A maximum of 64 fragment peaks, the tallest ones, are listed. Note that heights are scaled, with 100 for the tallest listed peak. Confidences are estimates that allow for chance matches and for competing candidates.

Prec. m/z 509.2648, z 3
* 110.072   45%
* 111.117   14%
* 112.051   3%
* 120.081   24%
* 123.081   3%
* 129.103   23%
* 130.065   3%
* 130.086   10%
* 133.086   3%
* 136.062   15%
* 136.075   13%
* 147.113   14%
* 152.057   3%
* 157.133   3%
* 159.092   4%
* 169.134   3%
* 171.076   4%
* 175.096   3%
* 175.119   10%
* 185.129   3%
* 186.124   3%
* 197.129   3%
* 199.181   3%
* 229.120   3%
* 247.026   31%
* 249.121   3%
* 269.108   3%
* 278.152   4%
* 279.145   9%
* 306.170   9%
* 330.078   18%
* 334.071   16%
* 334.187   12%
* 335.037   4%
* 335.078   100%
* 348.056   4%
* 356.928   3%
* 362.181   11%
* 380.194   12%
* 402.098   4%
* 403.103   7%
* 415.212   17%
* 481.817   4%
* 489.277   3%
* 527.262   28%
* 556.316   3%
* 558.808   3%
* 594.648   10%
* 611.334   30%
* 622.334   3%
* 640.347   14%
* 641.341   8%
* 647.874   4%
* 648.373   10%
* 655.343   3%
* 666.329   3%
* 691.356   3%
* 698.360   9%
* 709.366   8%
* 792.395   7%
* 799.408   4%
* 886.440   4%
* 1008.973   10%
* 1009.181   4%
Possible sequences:
* [+27.9949]-IHTFISTSPVHMK, high
Mods: formylation on the N-terminus | Calculated monoisotopic mass: 1524.7759 Da | Precursor error: -2.2 ppm | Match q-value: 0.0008 | Source protein: 2-isopropylmalate synthase (leuA, B8H607)
Labelled peaks: y1 +K 147.113; y2 +M 278.152; y3 +H 415.212; y5 +PV 611.334; y5^2 306.170; y6 +S 698.360; y7 +T 799.408; y8 +S 886.440; b2 +[+27.9949]-IH 279.145; b3 +T 380.194; b4 +F 527.262; b5 +I 640.347; y1-H2O 129.103; y1-NH3 130.086; b3-H2O 362.181; b5-H2O 622.334; b6-H2O 709.366; int(PVH) 334.187; H immonium 110.072; F immonium 120.081

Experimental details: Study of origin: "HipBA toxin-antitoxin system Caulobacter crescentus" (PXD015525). The specimen is from Caulobacter vibrioides NA1000. The study examines three hipBA toxin-antitoxin modules in Caulobacter crescentus and their role in antibiotic persistence and phosphorylation of aminoacyl-tRNA synthetases. These runs are an initial phosphoproteome of unstressed wild-type NA1000 in exponential growth, analysed as strong cation exchange fractions enriched for phosphopeptides. Enzymatic digestion was performed using trypsin. Fragmentation: HCD; instrument: Q Exactive.